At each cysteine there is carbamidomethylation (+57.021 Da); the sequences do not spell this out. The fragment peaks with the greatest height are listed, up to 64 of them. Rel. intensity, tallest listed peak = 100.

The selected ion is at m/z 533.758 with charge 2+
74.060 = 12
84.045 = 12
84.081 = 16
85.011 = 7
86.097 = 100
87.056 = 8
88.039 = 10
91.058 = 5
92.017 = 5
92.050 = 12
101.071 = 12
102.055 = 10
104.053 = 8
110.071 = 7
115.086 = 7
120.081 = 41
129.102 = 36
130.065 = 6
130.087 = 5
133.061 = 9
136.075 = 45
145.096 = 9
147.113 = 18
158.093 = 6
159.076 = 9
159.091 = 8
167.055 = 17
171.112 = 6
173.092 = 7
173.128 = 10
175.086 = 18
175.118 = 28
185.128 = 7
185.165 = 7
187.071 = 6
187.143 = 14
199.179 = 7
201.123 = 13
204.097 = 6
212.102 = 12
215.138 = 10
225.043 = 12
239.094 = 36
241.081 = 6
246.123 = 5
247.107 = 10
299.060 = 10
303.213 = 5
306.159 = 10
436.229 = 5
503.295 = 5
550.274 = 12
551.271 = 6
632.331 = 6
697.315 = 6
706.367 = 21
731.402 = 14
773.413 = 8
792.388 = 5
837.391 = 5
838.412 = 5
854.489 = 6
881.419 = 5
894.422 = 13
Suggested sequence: ATGMGVNGFGR (99%)
Chemical formula: C44H71N15O14S; Cleavages seen: 5 of 10; Measured neutral mass: 1065.501 Da; Specificity: one end was not made by the enzyme; Order taken from the database: A1-T2, G3-M4, G5-V6, G8-G10
Marked peaks: 120.081 imm(F), 175.118 y1, 706.367 y7, 894.422 y9, 74.060 imm(T), 212.102 b3-H2O, 550.274 y5, 145.096 a2, 87.056 imm(N), 104.053 imm(M), 173.092 b2, 158.093 y1-NH3, 436.229 y4

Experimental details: Recorded for this sample: organism: bacterioplankton community (unclassified bacteria); material: seawater, 0.2-3 µm filter fraction (free-living bacteria); setting: coastal North Sea, 1 m depth, spring phytoplankton bloom; time: sampling day 7; time of day: 9 pm (late); fraction: gel slice 19. Proteolytic enzyme: trypsin. Tandem mass spectra were obtained on Q Exactive by means of HCD fragmentation.